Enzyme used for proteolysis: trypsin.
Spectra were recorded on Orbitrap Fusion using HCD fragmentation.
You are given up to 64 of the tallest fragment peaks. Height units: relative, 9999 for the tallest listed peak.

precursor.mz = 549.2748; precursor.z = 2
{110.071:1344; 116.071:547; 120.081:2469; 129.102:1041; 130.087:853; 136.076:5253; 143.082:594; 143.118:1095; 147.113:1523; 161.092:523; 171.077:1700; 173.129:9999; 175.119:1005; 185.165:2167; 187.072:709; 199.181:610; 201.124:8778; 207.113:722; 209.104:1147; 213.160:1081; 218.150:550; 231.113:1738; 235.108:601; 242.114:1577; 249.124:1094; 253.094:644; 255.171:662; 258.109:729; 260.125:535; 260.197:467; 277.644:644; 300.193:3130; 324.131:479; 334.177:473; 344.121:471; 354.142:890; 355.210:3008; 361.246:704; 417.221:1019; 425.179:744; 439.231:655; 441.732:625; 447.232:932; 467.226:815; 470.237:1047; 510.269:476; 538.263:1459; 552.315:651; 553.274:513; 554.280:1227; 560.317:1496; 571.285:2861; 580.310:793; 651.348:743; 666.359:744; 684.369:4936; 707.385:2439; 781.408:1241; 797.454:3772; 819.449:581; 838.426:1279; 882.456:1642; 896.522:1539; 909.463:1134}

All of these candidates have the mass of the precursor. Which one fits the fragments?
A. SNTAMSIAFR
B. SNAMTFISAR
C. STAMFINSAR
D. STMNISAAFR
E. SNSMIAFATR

Candidate C. Number of matched b and y ions: 1 for A, 1 for B, 7 for C, 2 for D and 1 for E.

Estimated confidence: 99%
Assigned peaks: imm(F) (120.081), y(6) (707.385), b(2)-H2O (171.077), b(3)-H2O (242.114), y(5) (560.317), y(7) (838.426), y(8) (909.463), y(1) (175.119), y(4) (447.232), b(3) (260.125), a(2) (161.092)